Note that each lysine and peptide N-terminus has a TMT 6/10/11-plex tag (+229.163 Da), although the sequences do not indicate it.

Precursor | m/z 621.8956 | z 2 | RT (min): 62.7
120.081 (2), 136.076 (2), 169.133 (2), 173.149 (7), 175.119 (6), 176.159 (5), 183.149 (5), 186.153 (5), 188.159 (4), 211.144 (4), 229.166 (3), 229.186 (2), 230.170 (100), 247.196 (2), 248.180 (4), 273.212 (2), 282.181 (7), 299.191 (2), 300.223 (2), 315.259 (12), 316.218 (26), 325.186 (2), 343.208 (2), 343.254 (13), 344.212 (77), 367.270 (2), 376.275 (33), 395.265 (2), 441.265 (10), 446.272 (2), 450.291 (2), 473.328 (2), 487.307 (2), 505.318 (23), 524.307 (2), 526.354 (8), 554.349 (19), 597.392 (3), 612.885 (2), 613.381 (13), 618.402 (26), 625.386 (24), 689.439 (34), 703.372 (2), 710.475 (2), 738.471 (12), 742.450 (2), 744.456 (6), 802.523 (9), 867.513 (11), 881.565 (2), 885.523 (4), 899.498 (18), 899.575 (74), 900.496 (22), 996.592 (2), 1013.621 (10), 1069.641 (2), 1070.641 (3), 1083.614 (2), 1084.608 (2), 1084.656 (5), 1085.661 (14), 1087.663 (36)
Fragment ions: PL-CO internal at 183.149; PL internal at 211.144; intact tag at 230.170; PLA internal at 282.181; a1 at 316.218; b1 at 344.212; y1 at 376.275; PLAL internal at 395.265; b2 at 441.265; y6²⁺ at 450.291; y2-H2O at 487.307; y2 at 505.318; PLALE internal at 524.307; a3 at 526.354; b3 at 554.349; a4 at 597.392; precursor-H2O²⁺ at 612.885; precursor-NH3²⁺ at 613.381; y3 at 618.402; b4 at 625.386; y4 at 689.439; a5 at 710.475; b5 at 738.471; y5 at 802.523; b6 at 867.513; y6-H2O at 881.565; y6 at 899.575
Match: NPLALEK
Match confidence: almost certain, 99%
Lower-ranked matches: -
PTMs: only the fixed ones | Chemical formula: C51[13C]8H101N11[15N]2O15 | Calculated monoisotopic mass: 1241.7749 Da | Mass error: +1.4 ppm | Intensity explained: 71% | Bonds covered: 6 of 6 | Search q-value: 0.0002 | Protein: Fatty acyl-CoA reductase (anon-WO0140519.58, Q9VG86) | Protein's organism: Drosophila melanogaster | Precursor neutral mass: 1241.777 Da | Stretches of unproven order: none

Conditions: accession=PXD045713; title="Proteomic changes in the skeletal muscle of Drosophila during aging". The material is from Drosophila melanogaster. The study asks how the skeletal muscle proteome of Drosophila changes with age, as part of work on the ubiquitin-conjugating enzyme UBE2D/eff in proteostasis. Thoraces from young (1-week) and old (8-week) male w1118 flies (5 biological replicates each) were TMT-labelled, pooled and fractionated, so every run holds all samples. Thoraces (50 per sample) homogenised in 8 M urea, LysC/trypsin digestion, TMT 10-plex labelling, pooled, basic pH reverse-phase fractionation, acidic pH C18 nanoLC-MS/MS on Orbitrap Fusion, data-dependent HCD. Sample conditions: run type: fraction series; strain: w1118; material: thorax (skeletal muscle), male; mixed conditions: age 1 week and 8 weeks; fraction: 1. Proteolysis: trypsin. Acquisition: HCD on Orbitrap Fusion.